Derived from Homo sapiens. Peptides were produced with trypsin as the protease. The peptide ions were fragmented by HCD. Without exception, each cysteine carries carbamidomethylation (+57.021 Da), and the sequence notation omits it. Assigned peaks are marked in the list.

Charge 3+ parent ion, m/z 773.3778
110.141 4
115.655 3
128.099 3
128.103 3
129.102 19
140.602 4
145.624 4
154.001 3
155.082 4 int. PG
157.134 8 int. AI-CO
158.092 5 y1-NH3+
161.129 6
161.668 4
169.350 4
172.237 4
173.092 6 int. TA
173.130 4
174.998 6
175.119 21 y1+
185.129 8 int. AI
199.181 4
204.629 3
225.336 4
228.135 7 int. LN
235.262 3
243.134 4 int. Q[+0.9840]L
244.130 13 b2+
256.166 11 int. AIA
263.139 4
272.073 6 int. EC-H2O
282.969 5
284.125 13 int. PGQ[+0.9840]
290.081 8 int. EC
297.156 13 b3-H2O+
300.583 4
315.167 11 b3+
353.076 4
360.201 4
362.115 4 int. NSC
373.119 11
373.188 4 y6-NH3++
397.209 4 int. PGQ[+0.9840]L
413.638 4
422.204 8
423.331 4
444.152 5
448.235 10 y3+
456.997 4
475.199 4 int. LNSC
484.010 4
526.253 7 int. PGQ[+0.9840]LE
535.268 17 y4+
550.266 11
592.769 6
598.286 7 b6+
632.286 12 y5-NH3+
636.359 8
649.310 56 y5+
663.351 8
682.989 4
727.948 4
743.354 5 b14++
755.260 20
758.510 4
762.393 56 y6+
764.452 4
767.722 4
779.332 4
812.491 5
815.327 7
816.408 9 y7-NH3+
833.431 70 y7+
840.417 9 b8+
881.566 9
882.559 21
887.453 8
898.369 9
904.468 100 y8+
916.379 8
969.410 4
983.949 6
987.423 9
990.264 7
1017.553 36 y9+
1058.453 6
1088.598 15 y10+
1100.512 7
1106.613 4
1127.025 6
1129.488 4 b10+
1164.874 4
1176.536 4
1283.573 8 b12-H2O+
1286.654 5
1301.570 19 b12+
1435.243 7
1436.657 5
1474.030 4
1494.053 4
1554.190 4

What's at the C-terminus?
That is arginine (R).

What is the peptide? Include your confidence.
- DKAPGQ[+0.9840]LECETAIAALNSCLR	0.99

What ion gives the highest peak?
The peak at m/z 904.468 is y8+: the last 8 residues (AALNSCLR), charge 1+.

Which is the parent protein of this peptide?
Talin-1 (TLN1, Q9Y490), residues 1653 to 1673.

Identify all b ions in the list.
b2, b3, b6, b8, b10, b12 and b14.

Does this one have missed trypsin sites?
No cut occurred after K2, so the count is 1.